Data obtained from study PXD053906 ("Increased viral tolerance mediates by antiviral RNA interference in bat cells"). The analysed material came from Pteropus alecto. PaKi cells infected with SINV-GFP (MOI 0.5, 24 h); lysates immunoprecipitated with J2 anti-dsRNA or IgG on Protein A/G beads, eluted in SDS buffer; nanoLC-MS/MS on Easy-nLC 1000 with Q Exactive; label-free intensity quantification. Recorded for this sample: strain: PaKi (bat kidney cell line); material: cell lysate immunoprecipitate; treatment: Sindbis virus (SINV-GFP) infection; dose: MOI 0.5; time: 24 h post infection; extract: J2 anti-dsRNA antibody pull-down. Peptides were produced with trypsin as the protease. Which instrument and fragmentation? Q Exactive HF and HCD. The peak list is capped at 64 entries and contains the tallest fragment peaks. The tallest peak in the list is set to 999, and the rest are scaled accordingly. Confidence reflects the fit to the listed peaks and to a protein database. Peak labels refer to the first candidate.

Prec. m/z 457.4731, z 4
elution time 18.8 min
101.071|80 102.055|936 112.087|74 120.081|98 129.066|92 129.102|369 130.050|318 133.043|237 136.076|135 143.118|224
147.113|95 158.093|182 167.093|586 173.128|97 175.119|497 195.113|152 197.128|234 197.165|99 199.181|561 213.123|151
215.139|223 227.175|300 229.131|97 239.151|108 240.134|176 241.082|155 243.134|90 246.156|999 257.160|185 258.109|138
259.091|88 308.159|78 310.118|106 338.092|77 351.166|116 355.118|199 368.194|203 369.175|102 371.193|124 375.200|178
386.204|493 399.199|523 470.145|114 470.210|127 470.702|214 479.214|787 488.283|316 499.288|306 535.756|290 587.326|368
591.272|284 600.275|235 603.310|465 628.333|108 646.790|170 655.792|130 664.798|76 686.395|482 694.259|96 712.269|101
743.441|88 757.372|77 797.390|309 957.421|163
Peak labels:
m/z 101.07: Q immonium
m/z 102.06: E immonium
m/z 112.09: R-NH3 immonium
m/z 120.08: b2-H2O++
m/z 133.04: C(cam) immonium
m/z 158.09: y1-NH3
m/z 175.12: y1
m/z 215.14: EL-CO internal
m/z 229.13: y2-NH3
m/z 239.15: b2-H2O
m/z 240.13: b2-NH3
m/z 241.08: EE-H2O internal
m/z 243.13: EL internal
m/z 246.16: y2
m/z 257.16: b2
m/z 258.11: QE internal
m/z 259.09: EE internal
m/z 355.12: C[Carbamidomethyl]H[Carbamidomethyl] internal
m/z 368.19: b3-H2O
m/z 369.18: b3-NH3
m/z 371.19: QEL internal
m/z 375.20: y3
m/z 386.20: b3
m/z 399.20: y6++
m/z 470.15: C[Carbamidomethyl]H[Carbamidomethyl]D internal
m/z 470.21: y7-H2O++
m/z 470.70: y7-NH3++
m/z 479.21: y7++
m/z 488.28: y4
m/z 499.29: b4
m/z 535.76: y8++
m/z 591.27: y9-H2O++
m/z 600.28: y9++
m/z 603.31: y5
m/z 628.33: b5
m/z 655.79: y10-H2O++
m/z 664.80: y10++
m/z 757.37: b6
m/z 797.39: y6
m/z 957.42: y7
Candidate: KQELEEIC[Carbamidomethyl]H[Carbamidomethyl]DLEAR
Match confidence: fairly high
Formula: C75H123N23O28S | Calculated monoisotopic mass: 1825.8629 Da | Precursor error: +0.2 ppm | Matched intensity: 67% | Protein: Myosin-9 (PAL_GLEAN10015410, L5KG11) | Location: 931-944 | Protein's organism: Pteropus alecto | Measured neutral mass: 1825.863 Da